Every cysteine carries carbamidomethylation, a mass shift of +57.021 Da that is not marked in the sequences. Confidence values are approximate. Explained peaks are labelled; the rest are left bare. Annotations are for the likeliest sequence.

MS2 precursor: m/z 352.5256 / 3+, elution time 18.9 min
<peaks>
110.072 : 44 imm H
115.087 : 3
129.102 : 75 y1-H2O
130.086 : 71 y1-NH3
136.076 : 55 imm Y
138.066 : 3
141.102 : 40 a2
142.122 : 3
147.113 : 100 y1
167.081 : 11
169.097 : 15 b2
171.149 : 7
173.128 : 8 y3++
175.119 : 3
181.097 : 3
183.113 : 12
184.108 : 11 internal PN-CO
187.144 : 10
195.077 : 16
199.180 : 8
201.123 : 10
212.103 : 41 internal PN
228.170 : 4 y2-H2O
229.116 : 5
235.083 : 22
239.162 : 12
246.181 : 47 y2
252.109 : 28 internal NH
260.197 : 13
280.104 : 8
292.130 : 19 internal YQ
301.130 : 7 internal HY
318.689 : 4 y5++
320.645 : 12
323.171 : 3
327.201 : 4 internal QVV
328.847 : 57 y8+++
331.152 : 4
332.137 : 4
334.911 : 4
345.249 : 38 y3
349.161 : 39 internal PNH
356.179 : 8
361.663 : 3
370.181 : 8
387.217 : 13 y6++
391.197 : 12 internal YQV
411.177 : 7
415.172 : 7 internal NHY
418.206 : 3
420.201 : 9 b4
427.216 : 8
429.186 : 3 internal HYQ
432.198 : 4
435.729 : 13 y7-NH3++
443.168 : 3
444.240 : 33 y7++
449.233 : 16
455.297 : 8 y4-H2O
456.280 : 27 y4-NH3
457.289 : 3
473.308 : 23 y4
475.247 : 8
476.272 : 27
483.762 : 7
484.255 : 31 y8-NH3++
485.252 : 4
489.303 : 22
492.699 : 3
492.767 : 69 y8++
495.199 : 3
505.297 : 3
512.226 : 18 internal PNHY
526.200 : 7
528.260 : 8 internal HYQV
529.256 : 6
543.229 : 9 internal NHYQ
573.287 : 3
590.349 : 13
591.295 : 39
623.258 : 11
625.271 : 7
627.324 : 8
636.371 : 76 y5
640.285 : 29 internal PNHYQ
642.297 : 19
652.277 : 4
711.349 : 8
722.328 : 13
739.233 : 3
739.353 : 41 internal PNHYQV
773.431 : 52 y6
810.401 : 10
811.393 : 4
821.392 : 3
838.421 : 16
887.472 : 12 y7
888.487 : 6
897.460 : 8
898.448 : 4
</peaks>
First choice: APNHYQVVK
ID confidence: 0.99
Mods: none; Calculated mass: 1054.5560 Da; Precursor error: -1.0 ppm; Backbone bonds with an ion: 8 of 8; Taxon: Homo sapiens; Residues the ladder does not order: none

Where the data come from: Sample: Homo sapiens. The method of fragmentation was HCD.